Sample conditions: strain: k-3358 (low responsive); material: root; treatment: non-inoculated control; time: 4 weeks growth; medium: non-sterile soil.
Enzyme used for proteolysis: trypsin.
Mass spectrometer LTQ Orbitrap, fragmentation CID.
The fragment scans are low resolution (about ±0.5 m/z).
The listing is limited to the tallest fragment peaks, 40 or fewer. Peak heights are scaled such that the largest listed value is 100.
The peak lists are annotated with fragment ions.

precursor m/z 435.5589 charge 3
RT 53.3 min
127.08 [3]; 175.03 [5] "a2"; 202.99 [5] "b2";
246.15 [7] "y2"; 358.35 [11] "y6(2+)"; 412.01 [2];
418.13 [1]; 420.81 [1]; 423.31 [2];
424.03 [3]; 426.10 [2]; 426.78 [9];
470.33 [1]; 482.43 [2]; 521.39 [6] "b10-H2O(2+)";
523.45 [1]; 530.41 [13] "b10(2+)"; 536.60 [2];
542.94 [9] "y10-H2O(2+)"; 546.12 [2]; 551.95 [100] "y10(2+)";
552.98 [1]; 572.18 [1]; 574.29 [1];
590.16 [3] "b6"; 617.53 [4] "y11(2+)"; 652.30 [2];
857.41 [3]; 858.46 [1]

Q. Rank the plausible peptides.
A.
1. AMGTNDVRVDVK | 99%

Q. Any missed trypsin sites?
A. Yes, 1; the enzyme did not cut after R8.

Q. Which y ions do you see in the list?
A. y2, y6, y10 and y11.

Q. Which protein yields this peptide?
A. 60S ribosomal protein L31 (KIW84_070551, A0A9D4ZUL2, Pisum sativum), residues 102 to 113; number of other genes with the same peptide: 1.